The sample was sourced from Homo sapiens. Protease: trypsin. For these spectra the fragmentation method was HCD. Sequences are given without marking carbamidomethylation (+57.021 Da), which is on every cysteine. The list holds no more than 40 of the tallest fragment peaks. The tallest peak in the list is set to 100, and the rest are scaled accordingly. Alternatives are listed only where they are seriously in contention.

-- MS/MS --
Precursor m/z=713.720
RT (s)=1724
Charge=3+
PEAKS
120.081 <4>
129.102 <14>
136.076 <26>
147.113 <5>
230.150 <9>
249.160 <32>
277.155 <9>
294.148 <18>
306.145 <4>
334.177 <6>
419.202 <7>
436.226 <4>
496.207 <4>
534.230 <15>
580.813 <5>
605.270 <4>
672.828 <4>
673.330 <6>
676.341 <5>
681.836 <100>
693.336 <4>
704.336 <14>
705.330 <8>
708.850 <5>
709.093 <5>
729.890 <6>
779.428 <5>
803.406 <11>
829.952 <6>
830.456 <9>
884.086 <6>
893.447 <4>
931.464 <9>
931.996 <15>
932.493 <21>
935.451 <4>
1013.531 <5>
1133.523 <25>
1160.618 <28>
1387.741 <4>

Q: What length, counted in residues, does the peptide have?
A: A total of 19 residues.

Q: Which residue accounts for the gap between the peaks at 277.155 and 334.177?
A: The separation is 57.022, consistent with glycine (G) at residue mass 57.021.

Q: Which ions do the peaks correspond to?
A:
mz,ion
120.081,imm F
129.102,y1-H2O
136.076,imm Y
147.113,y1
230.150,y2-H2O
249.160,a2
277.155,b2
306.145,int. GFT
334.177,b3
580.813,y10++
693.336,y6
729.890,y13++
779.428,y14++
829.952,y15++
830.456,y15++ isotope
931.996,y17++
932.493,y17++ isotope
1013.531,y18++
1160.618,y10
1387.741,y12

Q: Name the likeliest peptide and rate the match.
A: LYGFTVANIPEKIEQTSTK, 99%